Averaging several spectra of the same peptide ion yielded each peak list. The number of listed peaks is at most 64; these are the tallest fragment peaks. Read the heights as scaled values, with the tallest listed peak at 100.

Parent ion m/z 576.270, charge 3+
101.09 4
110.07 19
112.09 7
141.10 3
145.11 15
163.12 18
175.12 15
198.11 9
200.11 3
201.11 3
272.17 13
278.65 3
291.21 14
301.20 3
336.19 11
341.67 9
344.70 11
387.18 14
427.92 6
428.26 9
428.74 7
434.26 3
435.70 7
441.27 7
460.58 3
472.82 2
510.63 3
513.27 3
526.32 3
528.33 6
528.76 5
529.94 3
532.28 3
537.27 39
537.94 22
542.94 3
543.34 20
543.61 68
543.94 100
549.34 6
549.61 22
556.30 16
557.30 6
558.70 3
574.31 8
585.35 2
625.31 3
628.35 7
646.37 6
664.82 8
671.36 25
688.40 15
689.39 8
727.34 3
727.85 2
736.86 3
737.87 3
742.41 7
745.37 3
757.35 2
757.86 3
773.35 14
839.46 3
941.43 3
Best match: [iTRAQ4plex]-RAS[Phospho]DC[Carbamidomethyl]GPAPYRPR [0.99]
Explained intensity: 66% | Bond coverage: 6 of 12 | Stretches of unproven order: R1-D4, C5-G6, P7-A8, P9-Y10
Peak annotations:
R-17 immonium: 112.09
whole tag: 145.11
y1: 175.12
y2: 272.17
b4-98(2+): 278.65
y5-17(2+): 336.19
y5(2+): 344.70
b6-98(2+): 387.18
y3: 428.26
y7(2+): 428.74
b7-98(2+): 435.70
b3-98: 441.27
y9-17(2+): 528.76
y9(2+): 537.27
precursor-98(3+): 543.61
precursor-98(3+) iso1: 543.94
b4-98: 556.30
b4-98 iso1: 557.30
y4-17: 574.31
y12-98(2+): 664.82
y5-17: 671.36
y5: 688.40
y5 iso1: 689.39
b12-98(2+): 727.85
y6-17: 742.41
b6-98: 773.35
y7-17: 839.46
b8-98: 941.43

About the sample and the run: The sample under study is from Mus musculus. Fragmentation type: HCD.